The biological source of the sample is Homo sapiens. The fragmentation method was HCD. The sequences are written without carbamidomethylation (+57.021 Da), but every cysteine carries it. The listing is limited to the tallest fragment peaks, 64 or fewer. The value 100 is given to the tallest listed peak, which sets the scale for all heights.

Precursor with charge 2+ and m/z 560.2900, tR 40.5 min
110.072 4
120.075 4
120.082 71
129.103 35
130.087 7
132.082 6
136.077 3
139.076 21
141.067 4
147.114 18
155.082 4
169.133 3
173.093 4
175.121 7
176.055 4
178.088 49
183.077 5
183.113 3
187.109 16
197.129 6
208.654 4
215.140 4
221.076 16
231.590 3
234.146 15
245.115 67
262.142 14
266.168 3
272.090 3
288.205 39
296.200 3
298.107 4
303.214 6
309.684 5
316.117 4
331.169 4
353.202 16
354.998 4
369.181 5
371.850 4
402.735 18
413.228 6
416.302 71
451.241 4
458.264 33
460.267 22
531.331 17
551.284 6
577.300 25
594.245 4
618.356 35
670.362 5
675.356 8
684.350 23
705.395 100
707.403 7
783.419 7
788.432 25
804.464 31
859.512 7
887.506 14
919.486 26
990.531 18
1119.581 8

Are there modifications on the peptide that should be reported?
No, nothing to report.

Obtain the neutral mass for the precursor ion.
That works out to 1118.565 Da: (m/z − 1.00728) × 2.

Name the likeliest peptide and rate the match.
EADVSSDLRK
Confidence: confident

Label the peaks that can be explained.
129.10 is y1-H2O+; 130.09 is y1-NH3+; 147.11 is y1+; 173.09 is a2+; 183.08 is b2-H2O+; 298.11 is b3-H2O+; 303.21 is y2+; 309.68 is y5++; 316.12 is b3+; 353.20 is y6++; 402.74 is y7++; 416.30 is y3+; 451.24 is y8-H2O++; 531.33 is y4+; 551.28 is p-H2O++; 618.36 is y5+; 705.40 is y6+; 804.46 is y7+; 919.49 is y8+; 990.53 is y9+; 1119.58 is p+

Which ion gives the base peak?
The peak at m/z 705.395 belongs to y6+, i.e. the last 6 residues (SSDLRK), charge 1+.

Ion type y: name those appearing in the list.
y1, y2, y3, y4, y5, y6, y7, y8 and y9.

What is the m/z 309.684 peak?
It is y5++ at m/z 309.684: the last 5 residues (SDLRK), charge 2+.

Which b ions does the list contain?
b3.